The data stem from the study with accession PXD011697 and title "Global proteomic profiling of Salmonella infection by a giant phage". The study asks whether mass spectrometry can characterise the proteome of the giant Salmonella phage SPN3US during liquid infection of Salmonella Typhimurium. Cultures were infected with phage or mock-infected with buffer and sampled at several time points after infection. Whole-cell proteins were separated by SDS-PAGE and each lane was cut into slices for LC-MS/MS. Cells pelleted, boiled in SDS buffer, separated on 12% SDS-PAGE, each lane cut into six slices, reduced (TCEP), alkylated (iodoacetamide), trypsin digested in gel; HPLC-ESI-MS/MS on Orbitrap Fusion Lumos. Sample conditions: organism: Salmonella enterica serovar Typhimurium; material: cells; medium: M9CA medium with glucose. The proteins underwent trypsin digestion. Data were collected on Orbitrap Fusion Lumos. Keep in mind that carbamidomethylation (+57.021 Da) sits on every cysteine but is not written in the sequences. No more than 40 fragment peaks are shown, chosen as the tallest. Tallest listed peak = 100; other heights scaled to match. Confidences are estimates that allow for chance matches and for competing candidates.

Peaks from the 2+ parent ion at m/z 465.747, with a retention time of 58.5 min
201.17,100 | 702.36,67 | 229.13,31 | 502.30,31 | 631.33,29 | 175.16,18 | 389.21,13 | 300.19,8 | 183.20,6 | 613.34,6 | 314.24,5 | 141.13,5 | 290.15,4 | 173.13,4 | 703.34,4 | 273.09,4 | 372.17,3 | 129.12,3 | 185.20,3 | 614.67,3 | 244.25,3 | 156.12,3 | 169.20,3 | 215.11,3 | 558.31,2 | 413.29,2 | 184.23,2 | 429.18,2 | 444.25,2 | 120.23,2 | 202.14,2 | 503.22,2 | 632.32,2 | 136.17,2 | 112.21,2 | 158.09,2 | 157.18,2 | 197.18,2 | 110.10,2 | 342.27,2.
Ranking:
1) DLAELVDR: high
Modifications: none
Calculated monoisotopic mass: 929.4818 Da
Matched intensity: 47%
Order not shown by the fragments: D1-L2, D7-R8
Marked peaks: 702.36: y6 | 229.13: b2 | 502.30: y4 | 631.33: y5 | 389.21: y3 | 613.34: y5-H2O | 290.15: y2 | 632.32: y5 isotope | 158.09: y1-NH3